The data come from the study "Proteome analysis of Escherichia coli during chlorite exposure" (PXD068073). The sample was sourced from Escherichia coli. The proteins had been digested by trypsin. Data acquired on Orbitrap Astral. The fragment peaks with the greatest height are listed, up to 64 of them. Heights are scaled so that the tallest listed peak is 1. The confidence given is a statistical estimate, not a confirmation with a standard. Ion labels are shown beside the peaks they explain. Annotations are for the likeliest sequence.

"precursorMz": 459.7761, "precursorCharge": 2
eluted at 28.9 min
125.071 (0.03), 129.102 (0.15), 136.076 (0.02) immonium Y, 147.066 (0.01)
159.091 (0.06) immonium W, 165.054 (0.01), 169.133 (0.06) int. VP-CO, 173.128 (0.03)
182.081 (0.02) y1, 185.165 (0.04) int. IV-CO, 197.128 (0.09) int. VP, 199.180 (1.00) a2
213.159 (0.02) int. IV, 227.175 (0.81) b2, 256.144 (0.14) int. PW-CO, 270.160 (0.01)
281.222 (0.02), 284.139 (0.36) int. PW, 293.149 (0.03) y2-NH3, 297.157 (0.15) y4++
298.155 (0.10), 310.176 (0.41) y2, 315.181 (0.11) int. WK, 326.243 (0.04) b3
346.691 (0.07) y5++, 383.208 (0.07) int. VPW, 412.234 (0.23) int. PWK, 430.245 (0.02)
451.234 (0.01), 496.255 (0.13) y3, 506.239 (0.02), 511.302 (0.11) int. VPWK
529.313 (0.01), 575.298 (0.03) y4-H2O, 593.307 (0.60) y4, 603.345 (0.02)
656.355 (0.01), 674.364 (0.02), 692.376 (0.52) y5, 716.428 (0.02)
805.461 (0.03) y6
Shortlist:
1. LIVPWKY, 99%
Intensity explained: 91% | Bonds covered: 6 of 6 | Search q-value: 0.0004 | Species: Escherichia coli